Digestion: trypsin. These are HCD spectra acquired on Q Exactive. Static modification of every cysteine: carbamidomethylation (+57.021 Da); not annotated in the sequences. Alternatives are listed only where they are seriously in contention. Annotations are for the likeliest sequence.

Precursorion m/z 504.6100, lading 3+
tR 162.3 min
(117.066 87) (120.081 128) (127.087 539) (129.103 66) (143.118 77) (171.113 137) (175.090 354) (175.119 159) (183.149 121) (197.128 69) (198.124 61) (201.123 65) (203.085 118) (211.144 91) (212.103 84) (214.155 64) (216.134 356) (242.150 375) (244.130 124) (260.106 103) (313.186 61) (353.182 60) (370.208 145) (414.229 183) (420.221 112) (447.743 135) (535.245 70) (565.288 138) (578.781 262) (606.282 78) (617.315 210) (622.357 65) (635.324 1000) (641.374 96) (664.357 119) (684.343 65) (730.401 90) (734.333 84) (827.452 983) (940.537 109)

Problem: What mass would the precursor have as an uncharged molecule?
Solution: The calculation (m/z − 1.00728) × 3 returns 1510.808 Da.

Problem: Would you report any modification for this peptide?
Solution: No, none.

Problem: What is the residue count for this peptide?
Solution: 14 amino acid residues.

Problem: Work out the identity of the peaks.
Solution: 175.119 (y1), 617.315 (y5), 730.401 (y6), 827.452 (y7), 414.229 (y7++), 940.537 (y8), 203.085 (b2), 260.106 (b3), 175.090 (a2), 242.150 (internal-GAL), 313.186 (internal-ALQ), 370.208 (internal-GALQ), 120.081 (imm(F))

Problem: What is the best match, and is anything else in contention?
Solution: AMGALQIPIGTFHR (99%)

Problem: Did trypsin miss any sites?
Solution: None present.

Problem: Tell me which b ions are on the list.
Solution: b2 and b3.

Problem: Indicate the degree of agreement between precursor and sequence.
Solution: The calculated m/z comes out at 504.6099, for an error of +0.2 ppm.